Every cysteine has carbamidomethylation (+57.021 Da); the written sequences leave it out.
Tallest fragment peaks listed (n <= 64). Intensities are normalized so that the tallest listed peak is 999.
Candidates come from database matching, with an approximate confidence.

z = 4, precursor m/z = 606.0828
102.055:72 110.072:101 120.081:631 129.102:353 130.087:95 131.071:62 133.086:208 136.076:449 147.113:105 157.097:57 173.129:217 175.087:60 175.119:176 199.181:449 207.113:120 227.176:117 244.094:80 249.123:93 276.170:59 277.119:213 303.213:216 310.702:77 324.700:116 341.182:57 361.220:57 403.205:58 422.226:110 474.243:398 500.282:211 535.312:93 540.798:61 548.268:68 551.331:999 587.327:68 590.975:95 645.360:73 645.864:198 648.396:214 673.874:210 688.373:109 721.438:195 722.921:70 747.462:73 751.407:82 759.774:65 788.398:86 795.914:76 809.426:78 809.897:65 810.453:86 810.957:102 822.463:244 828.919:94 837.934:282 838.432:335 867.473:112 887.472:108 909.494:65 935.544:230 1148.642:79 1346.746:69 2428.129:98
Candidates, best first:
- QRHLLVPERETLFNTLANNR, high, 99%
Mods: none
Formula: C105H173N35O31
Theoretical neutral mass: 2420.3037 Da
Precursor mass error: -0.7 ppm
Matched intensity: 37%
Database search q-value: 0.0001
Protein: Nuclear pore complex protein Nup214 (NUP214, P35658)
Location: 846-865
Peak labels: {"102.055": "imm(E)", "110.072": "imm(H)", "120.081": "imm(F)", "175.119": "y1", "324.700": "b5(2+)", "403.205": "y3", "422.226": "b3", "474.243": "y4", "500.282": "int. RETL", "535.312": "b4", "587.327": "y5", "648.396": "b5", "688.373": "y6", "747.462": "b6", "810.453": "b13(2+)", "810.957": "b13(2+)+i", "828.919": "y14-H2O(2+)", "837.934": "y14(2+)", "838.432": "y14(2+)+i", "867.473": "b14(2+)", "887.472": "y15(2+)", "909.494": "b15-NH3(2+)"}

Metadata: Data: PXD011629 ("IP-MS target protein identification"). Conditions of this sample: material: SDS-PAGE gel band of immunoprecipitate; treatment: immunoprecipitation with monoclonal antibody; extract: antibody pull-down, in-gel digest. Digestion was done with trypsin. Fragmentation: HCD.